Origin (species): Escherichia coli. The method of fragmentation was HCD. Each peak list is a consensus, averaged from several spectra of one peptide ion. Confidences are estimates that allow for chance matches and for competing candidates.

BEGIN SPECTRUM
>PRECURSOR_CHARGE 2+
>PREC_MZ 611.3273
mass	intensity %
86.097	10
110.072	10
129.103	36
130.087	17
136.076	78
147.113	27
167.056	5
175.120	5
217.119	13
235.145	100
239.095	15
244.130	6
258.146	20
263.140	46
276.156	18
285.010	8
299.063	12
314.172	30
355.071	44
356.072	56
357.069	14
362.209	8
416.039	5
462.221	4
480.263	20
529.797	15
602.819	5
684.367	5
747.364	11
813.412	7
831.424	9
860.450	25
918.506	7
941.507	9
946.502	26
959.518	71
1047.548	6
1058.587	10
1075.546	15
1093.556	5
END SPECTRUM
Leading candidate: YVVIREGEEK
Chance of being right: 99%
Other candidates: none close
Mods: none
Elemental formula: C54H88N14O18
Bond coverage: 7 of 9
Protein: Uncharacterized protein YebG (yebG, P0ACY9)
Position in protein: 7-16
Residues the ladder does not order: R5-E6, G7-E8
Identified fragments:
* 147.113 = y1
* 276.156 = y2
* 462.221 = y4
* 747.364 = y6
* 860.450 = y7
* 959.518 = y8
* 480.263 = y8²⁺
* 1058.587 = y9
* 529.797 = y9²⁺
* 263.140 = b2
* 362.209 = b3
* 946.502 = b8
* 1075.546 = b9
* 129.103 = y1-H2O
* 130.087 = y1-NH3
* 258.146 = y2-H2O
* 941.507 = y8-H2O
* 235.145 = a2
* 918.506 = a8
* 1047.548 = a9
* 602.819 = precursor-NH3²⁺
* 86.097 = immonium L/I
* 136.076 = immonium Y